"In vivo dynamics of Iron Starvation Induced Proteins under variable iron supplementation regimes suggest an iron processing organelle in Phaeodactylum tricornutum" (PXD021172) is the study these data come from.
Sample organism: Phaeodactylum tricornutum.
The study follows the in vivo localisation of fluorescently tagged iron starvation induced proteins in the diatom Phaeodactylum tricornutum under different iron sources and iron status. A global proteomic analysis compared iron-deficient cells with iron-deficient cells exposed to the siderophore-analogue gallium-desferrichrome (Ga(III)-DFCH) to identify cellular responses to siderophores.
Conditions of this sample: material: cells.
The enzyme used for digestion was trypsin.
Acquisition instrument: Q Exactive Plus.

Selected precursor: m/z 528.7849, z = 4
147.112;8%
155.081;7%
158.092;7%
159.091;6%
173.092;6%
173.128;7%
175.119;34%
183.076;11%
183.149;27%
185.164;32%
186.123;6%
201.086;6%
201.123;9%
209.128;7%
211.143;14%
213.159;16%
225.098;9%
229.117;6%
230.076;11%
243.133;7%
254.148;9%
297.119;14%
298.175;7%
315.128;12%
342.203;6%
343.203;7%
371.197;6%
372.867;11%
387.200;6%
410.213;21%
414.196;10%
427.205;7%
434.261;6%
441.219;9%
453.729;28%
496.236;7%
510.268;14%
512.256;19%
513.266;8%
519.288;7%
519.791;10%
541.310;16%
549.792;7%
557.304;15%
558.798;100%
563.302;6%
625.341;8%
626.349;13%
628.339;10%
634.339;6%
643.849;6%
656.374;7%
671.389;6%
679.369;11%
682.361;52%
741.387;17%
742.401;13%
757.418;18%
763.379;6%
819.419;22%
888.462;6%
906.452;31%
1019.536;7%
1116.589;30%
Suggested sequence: VIEANVEAGIPLSHGIAHER - 0.99
Modified residues: none
Molecular formula: C92H150N28O29
Error: -0.9 ppm
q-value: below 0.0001
Protein: Glutamine amidotransferase type-2 domain-containing protein (PTTT1_LOCUS26511, A0A8J9TNN8)
Location: 40-59
Precursor neutral mass: 2111.110 Da
Order not shown by the fragments: V1-I2, A4-V6, G9-I10, H18-E19
Fragment annotation: [(158.092, "y1-NH3"), (173.092, "int(EA-CO)"), (173.128, "int(LS-CO)"), (175.119, "y1"), (183.076, "int(EA-H2O)"), (183.149, "int(IP-CO)"), (185.164, "a2"), (201.086, "int(EA)"), (201.123, "int(LS)"), (211.143, "int(IP)"), (213.159, "b2"), (225.098, "int(SH)"), (229.117, "int(VE)"), (243.133, "int(IE)"), (297.119, "int(EAN-H2O)"), (298.175, "int(PLS)"), (315.128, "int(EAN)"), (342.203, "b3"), (372.867, "y10^3"), (410.213, "y7^2"), (414.196, "int(EANV)"), (441.219, "y3"), (453.729, "y8^2"), (510.268, "y9^2"), (512.256, "y4"), (549.792, "y10-H2O^2"), (558.798, "y10^2"), (625.341, "y5"), (626.349, "b6"), (643.849, "y12^2"), (679.369, "y13^2"), (682.361, "y6"), (819.419, "y7"), (906.452, "y8"), (1019.536, "y9"), (1116.589, "y10")]